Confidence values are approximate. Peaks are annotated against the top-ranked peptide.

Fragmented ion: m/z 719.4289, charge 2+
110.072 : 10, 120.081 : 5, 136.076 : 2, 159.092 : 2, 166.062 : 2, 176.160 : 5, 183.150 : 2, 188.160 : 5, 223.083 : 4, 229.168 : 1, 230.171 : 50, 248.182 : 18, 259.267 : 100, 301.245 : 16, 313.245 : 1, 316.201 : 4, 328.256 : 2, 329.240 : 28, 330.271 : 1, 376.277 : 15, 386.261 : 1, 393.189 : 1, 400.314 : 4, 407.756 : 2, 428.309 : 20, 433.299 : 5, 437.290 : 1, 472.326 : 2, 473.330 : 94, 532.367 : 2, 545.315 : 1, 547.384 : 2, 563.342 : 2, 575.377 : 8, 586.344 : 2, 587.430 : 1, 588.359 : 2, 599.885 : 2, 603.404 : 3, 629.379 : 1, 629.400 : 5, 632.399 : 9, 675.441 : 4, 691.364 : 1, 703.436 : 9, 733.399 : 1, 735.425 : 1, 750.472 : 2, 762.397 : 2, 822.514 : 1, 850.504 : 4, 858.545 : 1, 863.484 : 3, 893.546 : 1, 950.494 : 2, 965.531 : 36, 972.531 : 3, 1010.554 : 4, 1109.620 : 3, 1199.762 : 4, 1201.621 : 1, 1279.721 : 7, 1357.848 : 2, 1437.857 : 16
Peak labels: 376.277 -> y1, 473.330 -> y2, 588.359 -> y3, 735.425 -> y4, 863.484 -> y6, 1010.554 -> y7, 1109.620 -> y8, 329.240 -> b1, 428.309 -> b2, 575.377 -> b3, 632.399 -> b4, 703.436 -> b5, 850.504 -> b6, 965.531 -> b7, 301.245 -> a1, 400.314 -> a2, 547.384 -> a3, 675.441 -> a5, 822.514 -> a6, 1437.857 -> parent, 120.081 -> F immonium, 230.171 -> whole tag
Candidates:
* [TMT6plex]-VVFGAFDPK[TMT6plex]	0.99
Mods: a TMT 6/10/11-plex tag on the N-terminus and a TMT 6/10/11-plex tag on K9
Calculated mass: 1436.8433 Da
Bonds covered: 8 of 8
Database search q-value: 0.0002
Protein: tRNA-specific adenosine deaminase (tadA, P21335)
Measured neutral mass: 1436.843 Da
Stretches of unproven order: none

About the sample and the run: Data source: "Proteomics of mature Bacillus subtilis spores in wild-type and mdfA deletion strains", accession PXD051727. Organism(s): Bacillus subtilis PY79. Experimental condition: strain: PY79; material: mature spores; extract: high pH reversed-phase peptide fraction; fraction: 7. The peptides result from digestion with trypsin. Data acquired on Orbitrap Fusion.